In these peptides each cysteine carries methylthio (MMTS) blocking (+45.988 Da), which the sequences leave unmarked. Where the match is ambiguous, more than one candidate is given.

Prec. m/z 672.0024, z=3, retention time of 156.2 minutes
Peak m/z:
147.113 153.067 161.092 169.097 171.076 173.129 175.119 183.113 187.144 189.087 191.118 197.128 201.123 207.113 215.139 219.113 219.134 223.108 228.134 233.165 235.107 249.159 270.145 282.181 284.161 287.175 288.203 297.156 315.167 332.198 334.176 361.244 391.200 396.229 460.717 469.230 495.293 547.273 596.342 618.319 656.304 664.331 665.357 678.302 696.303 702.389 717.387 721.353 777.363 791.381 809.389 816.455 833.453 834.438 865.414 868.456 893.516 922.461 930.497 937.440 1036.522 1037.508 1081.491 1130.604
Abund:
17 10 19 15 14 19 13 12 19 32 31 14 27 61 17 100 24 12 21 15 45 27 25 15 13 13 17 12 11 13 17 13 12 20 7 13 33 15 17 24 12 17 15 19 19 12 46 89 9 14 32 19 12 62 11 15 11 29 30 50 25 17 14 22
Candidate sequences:
1) SFVYNNLNEVLGGMDTIK (90%)
Molecular formula: C89H140N22O29S | Cleavages seen: 8 of 17 | Protein: Oligomycin resistance ATP-dependent permease YOR1 (YOR1, P53049) | Protein's organism: Saccharomyces cerevisiae | Measured neutral mass: 2012.985 Da | Order not fixed by the main ion series: S1-F2, Y4-E9, G13-D15, T16-I17
Fragment annotation:
147.113	y_1
207.113	a_2
228.134	internal LGG
235.107	b_2
334.176	b_3
361.244	y_3
664.331	y_6
721.353	y_7
834.438	y_8
1081.491	b_9

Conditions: The material is from Saccharomyces cerevisiae. Conditions of this sample: material: whole cell lysate, affinity pulldown eluate; medium: YPD; time: mid-exponential phase. The proteins were cleaved with trypsin. Mass spectrometer used: Q Exactive.